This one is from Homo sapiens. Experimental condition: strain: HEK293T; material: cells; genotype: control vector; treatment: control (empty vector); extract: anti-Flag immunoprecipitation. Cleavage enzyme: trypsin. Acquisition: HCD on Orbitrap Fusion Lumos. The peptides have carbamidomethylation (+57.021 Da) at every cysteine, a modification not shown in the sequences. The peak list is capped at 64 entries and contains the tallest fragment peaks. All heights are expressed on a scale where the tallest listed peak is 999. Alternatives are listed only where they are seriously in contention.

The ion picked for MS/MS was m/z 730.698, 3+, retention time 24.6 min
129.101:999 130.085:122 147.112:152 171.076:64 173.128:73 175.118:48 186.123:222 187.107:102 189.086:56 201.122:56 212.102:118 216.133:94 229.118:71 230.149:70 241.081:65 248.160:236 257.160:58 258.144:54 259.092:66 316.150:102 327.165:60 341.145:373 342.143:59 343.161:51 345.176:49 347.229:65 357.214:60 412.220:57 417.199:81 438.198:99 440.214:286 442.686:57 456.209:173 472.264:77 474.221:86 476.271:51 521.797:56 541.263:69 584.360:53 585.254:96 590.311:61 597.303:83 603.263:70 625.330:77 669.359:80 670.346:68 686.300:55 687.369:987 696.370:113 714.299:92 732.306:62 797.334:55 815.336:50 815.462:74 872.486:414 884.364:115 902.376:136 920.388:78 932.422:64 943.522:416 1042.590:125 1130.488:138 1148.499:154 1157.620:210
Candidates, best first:
1) ESKEEETSIDVAGKPNEVTK - 99%
Formula: C91H152N24O38 | Matched intensity: 86% | Bond coverage: 16 of 19 | Protein match: Monocarboxylate transporter 1 (SLC16A1, P53985) | Location: 460-479 | Taxon: Homo sapiens | Precursor neutral mass: 2189.072 Da | Order not shown by the fragments: E1-K3, T7-S8
Peak assignments: y1+ 147.112, y2+ 248.160, y3+ 347.229, y4+ 476.271, y5+ 590.311, y6+ 687.369, y7+ 815.462, y8+ 872.486, y9+ 943.522, y9++ 472.264, y10+ 1042.590, y10++ 521.797, y11+ 1157.620, b3+ 345.176, b4+ 474.221, b5+ 603.263, b6+ 732.306, b8+ 920.388, b10+ 1148.499, y1-H2O+ 129.101, y1-NH3+ 130.085, y2-H2O+ 230.149, y6-H2O+ 669.359, y6-NH3+ 670.346, b3-H2O+ 327.165, b4-H2O+ 456.209, b5-H2O+ 585.254, b6-H2O+ 714.299, b7-H2O+ 815.336, b8-H2O+ 902.376, b10-H2O+ 1130.488, a2+ 189.086, int SI-CO 173.128, int GK 186.123, int SI 201.122, int PN 212.102, int SK 216.133, int ID 229.118, int EE-H2O 241.081, int AGK 257.160, int KE 258.144, int EE 259.092, int SID 316.150, int PNE 341.145, int NEV 343.161, int TSID 417.199, int PNEV 440.214, int PNEVT 541.263